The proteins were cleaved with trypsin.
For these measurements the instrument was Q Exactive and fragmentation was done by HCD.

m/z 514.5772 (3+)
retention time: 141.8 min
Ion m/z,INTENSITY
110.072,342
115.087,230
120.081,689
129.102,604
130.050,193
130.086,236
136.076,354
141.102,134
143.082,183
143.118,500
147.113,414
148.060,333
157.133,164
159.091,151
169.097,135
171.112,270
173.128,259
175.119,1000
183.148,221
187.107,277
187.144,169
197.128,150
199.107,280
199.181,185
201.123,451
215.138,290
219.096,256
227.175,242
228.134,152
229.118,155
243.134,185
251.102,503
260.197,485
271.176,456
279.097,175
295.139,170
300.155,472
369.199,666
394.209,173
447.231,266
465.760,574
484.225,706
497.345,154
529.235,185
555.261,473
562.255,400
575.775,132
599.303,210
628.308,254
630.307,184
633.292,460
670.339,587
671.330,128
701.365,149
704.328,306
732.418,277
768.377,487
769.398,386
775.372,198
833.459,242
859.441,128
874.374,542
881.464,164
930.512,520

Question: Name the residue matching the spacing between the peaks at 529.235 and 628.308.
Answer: They sit 99.073 apart, and that matches valine (V) (residue mass 99.068).

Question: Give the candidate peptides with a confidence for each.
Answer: DYIHVMDLADGHR (very strong, 99%)

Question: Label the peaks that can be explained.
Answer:
* 110.072 = immonium H
* 136.076 = immonium Y
* 175.119 = y(1)
* 251.102 = a(2)
* 279.097 = b(2)
* 300.155 = int(DLA)
* 369.199 = y(3)
* 484.225 = y(4)
* 529.235 = b(4)
* 555.261 = y(5)
* 575.775 = y(10)^2
* 628.308 = b(5)
* 874.374 = b(7)